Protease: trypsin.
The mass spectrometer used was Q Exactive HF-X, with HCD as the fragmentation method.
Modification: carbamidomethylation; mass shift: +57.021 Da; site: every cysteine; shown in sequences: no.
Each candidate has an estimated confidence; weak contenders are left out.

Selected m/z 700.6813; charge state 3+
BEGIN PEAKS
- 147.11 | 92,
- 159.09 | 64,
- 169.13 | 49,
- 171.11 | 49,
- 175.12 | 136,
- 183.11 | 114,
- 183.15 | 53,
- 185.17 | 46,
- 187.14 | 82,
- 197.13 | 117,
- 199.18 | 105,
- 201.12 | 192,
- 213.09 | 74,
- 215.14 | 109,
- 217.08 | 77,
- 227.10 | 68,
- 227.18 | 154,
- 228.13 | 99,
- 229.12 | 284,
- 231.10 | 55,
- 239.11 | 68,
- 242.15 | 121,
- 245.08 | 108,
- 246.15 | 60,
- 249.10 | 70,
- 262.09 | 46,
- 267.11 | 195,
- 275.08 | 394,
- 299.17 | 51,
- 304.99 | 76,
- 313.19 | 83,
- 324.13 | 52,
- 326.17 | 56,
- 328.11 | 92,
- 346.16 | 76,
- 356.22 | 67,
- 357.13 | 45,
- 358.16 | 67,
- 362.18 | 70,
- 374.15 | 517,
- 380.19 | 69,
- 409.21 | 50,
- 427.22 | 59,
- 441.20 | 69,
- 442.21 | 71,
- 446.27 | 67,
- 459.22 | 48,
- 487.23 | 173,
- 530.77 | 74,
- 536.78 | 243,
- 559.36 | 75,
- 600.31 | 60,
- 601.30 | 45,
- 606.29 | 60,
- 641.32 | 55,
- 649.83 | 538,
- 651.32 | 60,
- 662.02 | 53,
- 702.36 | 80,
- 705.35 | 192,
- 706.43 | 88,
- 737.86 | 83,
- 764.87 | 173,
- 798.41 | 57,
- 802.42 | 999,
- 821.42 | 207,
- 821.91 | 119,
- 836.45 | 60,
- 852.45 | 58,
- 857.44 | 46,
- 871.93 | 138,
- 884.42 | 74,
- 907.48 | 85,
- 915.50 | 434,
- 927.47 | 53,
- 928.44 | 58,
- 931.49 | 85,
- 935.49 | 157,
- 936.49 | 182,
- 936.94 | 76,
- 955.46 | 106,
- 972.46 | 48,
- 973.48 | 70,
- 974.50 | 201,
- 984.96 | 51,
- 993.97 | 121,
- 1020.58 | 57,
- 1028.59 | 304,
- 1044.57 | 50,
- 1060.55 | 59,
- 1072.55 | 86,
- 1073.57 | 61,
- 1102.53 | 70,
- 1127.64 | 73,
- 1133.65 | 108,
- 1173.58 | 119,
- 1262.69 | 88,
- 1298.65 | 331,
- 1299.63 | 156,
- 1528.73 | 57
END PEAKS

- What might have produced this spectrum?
  1. LDETLTEPQ[Deamidated]HNDFLSLAR (98%)

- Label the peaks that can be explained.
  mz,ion
175.12,y1
201.12,a2
229.12,b2
246.15,y2
358.16,b3
441.20,b4-H2O
446.27,y4
536.78,y9++
559.36,y5
601.30,y10++
641.32,y11-NH3++
649.83,y11++
705.35,y12-H2O++
706.43,y6
764.87,y13++
821.42,y14++
871.93,y15++
927.47,y16-H2O++
935.49,y8
936.49,y8 isotope
984.96,y17-H2O++
993.97,y17++
1072.55,y9
1298.65,y11
1528.73,y13

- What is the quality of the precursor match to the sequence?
  The error is +2.4 ppm relative to the theoretical m/z of 700.6796.

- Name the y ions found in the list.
  y1, y2, y4, y5, y6, y8, y9, y10, y11, y13, y14, y15 and y17.

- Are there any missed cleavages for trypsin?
  Missed sites: 0.

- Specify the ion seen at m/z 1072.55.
  You are looking at y9 at m/z 1072.55, which corresponds to the last 9 residues (HNDFLSLAR), charge 1+.